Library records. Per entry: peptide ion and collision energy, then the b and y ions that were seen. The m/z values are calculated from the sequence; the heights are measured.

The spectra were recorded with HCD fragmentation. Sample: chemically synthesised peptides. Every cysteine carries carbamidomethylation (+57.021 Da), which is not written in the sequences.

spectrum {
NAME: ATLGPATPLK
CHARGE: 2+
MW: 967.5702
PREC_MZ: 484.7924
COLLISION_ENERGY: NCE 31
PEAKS
147.113 [6] <y1>
173.092 [22] <b2>
260.197 [2] <y2>
313.697 [38] <y6²⁺>
342.208 [5] <y7²⁺>
343.198 [5] <b4>
357.250 [46] <y3>
398.750 [3] <y8²⁺>
458.297 [9] <y4>
529.334 [5] <y5>
626.387 [48] <y6>
683.409 [100] <y7>
796.493 [41] <y8>
897.540 [2] <y9>
}

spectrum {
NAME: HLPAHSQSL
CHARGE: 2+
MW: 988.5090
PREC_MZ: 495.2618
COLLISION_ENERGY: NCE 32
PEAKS
110.071 [59] <Imm-H>
132.102 [5] <y1>
219.134 [9] <y2>
251.150 [100] <b2>
278.653 [9] <b5²⁺>
322.169 [10] <b6²⁺>
386.198 [15] <b7²⁺>
419.240 [9] <b4>
429.714 [10] <b8²⁺>
556.299 [7] <b5>
571.283 [16] <y5>
642.321 [7] <y6>
643.331 [8] <b6>
739.373 [74] <y7>
771.390 [2] <b7>
852.457 [8] <y8>
}

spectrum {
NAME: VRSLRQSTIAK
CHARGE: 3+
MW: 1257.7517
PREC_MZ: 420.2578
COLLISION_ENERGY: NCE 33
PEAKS
147.113 [42] <y1>
218.150 [18] <y2>
256.177 [4] <b2>
306.701 [8] <b5²⁺>
331.234 [1] <y3>
343.209 [3] <b3>
370.730 [6] <b6²⁺>
414.246 [13] <b7²⁺>
464.770 [100] <b8²⁺>
502.298 [3] <y9²⁺>
519.314 [2] <y5>
521.312 [63] <b9²⁺>
556.830 [39] <b10²⁺>
612.394 [2] <b5>
928.532 [2] <b8>
}

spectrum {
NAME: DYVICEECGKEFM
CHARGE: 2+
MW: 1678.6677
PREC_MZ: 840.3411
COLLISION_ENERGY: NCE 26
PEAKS
150.058 [20] <y1>
279.098 [84] <b2>
297.127 [35] <y2>
378.166 [100] <b3>
426.169 [3] <y3>
491.250 [17] <b4>
554.264 [5] <y4>
595.220 [8] <y9²⁺>
611.286 [14] <y5>
627.760 [3] <b10²⁺>
651.281 [6] <b5>
651.762 [11] <y10²⁺>
692.281 [12] <b11²⁺>
701.296 [5] <y11²⁺>
765.816 [3] <b12²⁺>
771.316 [13] <y6>
780.323 [5] <b6>
900.359 [10] <y7>
909.366 [6] <b7>
1029.402 [15] <y8>
1069.396 [4] <b8>
1126.418 [1] <b9>
1189.432 [50] <y9>
1254.513 [3] <b10>
1302.516 [25] <y10>
1383.556 [20] <b11>
1401.585 [3] <y11>
1530.624 [1] <b12>
}